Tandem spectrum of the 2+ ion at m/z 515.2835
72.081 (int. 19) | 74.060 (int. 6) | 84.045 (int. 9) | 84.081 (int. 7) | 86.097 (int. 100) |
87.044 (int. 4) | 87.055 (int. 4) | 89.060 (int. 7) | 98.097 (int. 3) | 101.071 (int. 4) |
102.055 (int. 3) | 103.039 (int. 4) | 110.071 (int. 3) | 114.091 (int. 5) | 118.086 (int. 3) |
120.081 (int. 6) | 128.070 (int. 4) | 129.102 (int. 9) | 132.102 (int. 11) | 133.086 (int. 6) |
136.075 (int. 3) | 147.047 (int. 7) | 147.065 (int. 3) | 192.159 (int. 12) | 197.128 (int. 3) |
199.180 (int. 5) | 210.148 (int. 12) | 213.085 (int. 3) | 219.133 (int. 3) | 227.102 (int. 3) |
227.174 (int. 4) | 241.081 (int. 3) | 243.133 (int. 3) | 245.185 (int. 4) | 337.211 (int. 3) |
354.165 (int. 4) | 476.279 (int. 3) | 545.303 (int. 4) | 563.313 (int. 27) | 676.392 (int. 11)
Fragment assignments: 132.10 [y1 +L], 219.13 [y2 +S], 476.28 [y4 +RT], 563.31 [y5 +S], 676.39 [y6 +L], 241.08 [b2 +(pyro)-QE], 354.17 [b3 +L], 114.09 [y1-H2O], 545.30 [y5-H2O], 84.05 [a1], 213.09 [a2], 199.18 [int. LL-CO], 227.17 [int. LL], 243.13 [int. EL], 74.06 [immonium T], 86.10 [immonium L/I], 101.07 [immonium Q], 102.06 [immonium E]
ID: (pyro)-QELLSRTSL
Conf.: secure, 99%
Modifications: cyclisation to pyroglutamate on the N-terminus
Theoretical neutral mass: 1028.5502 Da
Error: +2.2 ppm
Share of listed intensity explained: 62%
Measured neutral mass: 1028.552 Da

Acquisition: The sample comes from Homo sapiens. Sample conditions: material: kidney tumour tissue; clinical group: renal cell carcinoma; extract: HLA class I immunopeptides (W6/32 immunoprecipitation); fraction: 3. Peptides analyzed as is, no protease digest. Instrument of acquisition: Q Exactive HF.